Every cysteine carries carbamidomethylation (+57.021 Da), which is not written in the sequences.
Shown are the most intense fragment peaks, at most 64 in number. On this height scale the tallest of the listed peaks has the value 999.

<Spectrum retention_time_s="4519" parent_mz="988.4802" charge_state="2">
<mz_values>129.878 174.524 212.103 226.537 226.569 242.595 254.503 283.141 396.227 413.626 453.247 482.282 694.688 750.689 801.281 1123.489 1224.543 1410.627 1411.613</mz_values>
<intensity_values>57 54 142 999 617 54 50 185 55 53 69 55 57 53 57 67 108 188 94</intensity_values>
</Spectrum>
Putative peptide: GLPNAIWTDQFDNTANAK (0.60); else something unlisted (0.40)
Neutral mass: 1974.946 Da
Peak identities:
1410.627: y12
1224.543: y11
453.247: b5
1123.489: y10

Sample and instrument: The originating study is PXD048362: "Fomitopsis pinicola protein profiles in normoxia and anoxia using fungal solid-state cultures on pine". Sample source (organism): Fomitopsis pinicola. Digested with trypsin. The spectra were recorded on Orbitrap Exploris 480.